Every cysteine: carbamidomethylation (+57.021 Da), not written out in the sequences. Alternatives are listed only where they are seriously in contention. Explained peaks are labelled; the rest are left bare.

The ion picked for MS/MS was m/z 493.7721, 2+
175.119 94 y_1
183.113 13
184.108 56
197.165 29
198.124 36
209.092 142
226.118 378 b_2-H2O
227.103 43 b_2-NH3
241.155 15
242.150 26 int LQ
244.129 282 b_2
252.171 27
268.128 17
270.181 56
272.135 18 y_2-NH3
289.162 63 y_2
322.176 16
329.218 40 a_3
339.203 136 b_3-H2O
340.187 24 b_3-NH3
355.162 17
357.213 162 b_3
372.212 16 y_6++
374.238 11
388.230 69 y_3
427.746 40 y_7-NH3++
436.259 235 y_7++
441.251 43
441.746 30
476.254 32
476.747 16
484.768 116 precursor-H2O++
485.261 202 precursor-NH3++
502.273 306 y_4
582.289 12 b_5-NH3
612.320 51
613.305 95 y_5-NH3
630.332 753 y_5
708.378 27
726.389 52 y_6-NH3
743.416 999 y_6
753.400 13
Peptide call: N[+0.9840]KLQNVNR [very high, 99%]
Elemental formula: C40H71N15O14; Precursor error: -0.9 ppm; Intensity explained: 87%; Backbone bonds with an ion: 7 of 7; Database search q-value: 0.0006; Protein: DNA repair protein RAD50 (RAD50, Q92878); Neutral mass: 985.530 Da

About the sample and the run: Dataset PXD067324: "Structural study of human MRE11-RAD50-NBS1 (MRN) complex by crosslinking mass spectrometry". Sample: Homo sapiens. Recorded for this sample: material: purified recombinant MRN complex with ATM and DNA; strain: Expi293F (expression host); treatment: BS3 crosslinking with 80 bp dsDNA, ATP and ATM; extract: in-gel trypsin digest. Digestion: trypsin. Instrument used: Orbitrap Exploris 480. These are deconvoluted peaks, so an ion of higher charge, the precursor included, can appear at its 1+ m/z.